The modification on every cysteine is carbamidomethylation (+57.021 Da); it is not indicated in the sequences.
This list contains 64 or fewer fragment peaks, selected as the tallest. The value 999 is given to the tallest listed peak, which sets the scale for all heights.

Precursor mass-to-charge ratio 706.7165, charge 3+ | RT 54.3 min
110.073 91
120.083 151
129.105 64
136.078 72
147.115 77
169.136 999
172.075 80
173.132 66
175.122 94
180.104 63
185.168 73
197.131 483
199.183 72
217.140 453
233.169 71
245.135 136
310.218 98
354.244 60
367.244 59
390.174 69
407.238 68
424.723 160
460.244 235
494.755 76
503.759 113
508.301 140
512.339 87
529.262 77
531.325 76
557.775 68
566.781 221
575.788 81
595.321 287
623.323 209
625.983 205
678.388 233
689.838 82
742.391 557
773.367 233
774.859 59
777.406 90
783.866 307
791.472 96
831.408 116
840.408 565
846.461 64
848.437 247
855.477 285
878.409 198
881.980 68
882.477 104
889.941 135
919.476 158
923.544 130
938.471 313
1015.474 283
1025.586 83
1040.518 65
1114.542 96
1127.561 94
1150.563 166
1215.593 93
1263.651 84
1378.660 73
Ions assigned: 147.115 = y1 +K, 407.238 = y3 +M[+15.9949]L, 595.321 = y5 +ST, 742.391 = y6 +F, 855.477 = y7 +L, 1025.586 = y9 +GL, 623.323 = b6, 777.406 = b8 +PG, 848.437 = b9 +A, 424.723 = b9^2, 919.476 = b10 +A, 460.244 = b10^2, 503.759 = b11^2 +S, 1150.563 = b13 +SG, 575.788 = b13^2, 1263.651 = b14 +L, 129.105 = y1-18, 531.325 = y5-64, 678.388 = y6-64, 791.472 = y7-64, 494.755 = b11-18^2, 566.781 = b13-18^2, 173.132 = a2, 110.073 = H immonium, 120.083 = F immonium
Sequence: SIGHIDPGAASSGLLFSTM[+15.9949]LK
Confidence in the match: 90%
Other possibilities: n/a
PTMs: oxidation on M19 | Intensity explained: 38% | Bond coverage: 12 of 20 | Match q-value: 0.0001 | From protein: phosphoenolpyruvate--glycerone phosphotransferase (dhaL, A0A1D2KTQ8) | Species: Brochothrix thermosphacta | Order taken from the database: S1-D6, P7-G8, S17-T18, M19-L20

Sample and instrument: Experimental condition: material: bacterial cells; medium: meat simulation medium; time: exponential growth phase. The protease here was trypsin. Acquisition: HCD on Q Exactive HF-X.